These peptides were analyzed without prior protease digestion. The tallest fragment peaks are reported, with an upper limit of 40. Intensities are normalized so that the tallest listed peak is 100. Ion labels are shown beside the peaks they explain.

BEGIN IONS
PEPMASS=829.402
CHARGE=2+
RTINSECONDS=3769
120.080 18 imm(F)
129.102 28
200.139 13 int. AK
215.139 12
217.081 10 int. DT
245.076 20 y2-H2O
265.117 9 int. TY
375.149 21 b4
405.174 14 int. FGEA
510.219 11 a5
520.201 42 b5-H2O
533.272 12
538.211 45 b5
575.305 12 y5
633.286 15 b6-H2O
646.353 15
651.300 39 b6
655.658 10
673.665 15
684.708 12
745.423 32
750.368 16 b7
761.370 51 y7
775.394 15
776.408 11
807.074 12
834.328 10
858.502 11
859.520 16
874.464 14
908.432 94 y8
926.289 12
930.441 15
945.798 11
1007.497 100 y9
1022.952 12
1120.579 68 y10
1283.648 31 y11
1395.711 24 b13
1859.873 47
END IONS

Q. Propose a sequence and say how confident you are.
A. {"ASDTYIVFGEAKIED": 0.99}

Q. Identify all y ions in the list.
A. y5, y7, y8, y9, y10 and y11.

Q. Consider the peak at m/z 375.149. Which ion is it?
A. m/z 375.149 = b4; the first 4 residues (ASDT), charge 1+.